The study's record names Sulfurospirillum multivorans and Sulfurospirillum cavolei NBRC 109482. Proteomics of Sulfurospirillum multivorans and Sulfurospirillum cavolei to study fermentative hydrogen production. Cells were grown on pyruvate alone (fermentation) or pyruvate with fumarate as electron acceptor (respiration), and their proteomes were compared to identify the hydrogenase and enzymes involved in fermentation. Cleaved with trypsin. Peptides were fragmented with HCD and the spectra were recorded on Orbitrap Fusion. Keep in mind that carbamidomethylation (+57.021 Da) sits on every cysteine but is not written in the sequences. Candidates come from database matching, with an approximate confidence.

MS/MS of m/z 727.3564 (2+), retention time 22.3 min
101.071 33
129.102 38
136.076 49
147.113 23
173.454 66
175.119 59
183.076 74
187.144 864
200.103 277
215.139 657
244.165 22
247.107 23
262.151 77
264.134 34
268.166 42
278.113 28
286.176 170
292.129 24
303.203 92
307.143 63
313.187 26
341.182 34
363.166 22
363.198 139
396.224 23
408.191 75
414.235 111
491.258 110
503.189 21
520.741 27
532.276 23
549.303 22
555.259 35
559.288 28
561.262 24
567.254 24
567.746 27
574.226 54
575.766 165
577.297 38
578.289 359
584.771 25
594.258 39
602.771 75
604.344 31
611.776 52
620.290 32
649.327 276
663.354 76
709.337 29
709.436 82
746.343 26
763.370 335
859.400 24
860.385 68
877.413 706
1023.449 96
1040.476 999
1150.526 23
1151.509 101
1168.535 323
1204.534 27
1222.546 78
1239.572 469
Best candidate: TLAQYNNASQTSR
P(correct): 99%
Chemical formula: C59H96N20O23 | Explained intensity: 87% | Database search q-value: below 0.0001 | Organism: Sulfurospirillum multivorans
Annotated peaks:
  175.119 y1
  262.151 y2
  363.198 y3
  491.258 y4
  578.289 y5
  649.327 y6
  763.370 y7
  877.413 y8
  1040.476 y9
  520.741 y9^2+
  1168.535 y10
  584.771 y10^2+
  1239.572 y11
  620.290 y11^2+
  215.139 b2
  286.176 b3
  414.235 b4
  577.297 b5
  561.262 y5-NH3
  746.343 y7-NH3
  860.385 y8-NH3
  1023.449 y9-NH3
  1150.526 y10-H2O
  1151.509 y10-NH3
  575.766 y10-H2O^2+
  1222.546 y11-NH3
  611.776 y11-NH3^2+
  268.166 b3-H2O
  396.224 b4-H2O
  559.288 b5-H2O
  859.400 b8-NH3
  187.144 a2
  549.303 a5
  200.103 internal AQ
  264.134 internal QY-CO
  278.113 internal YN
  292.129 internal QY
  313.187 internal LAQ
  363.166 internal AQY
  101.071 Imm-Q
  136.076 Imm-Y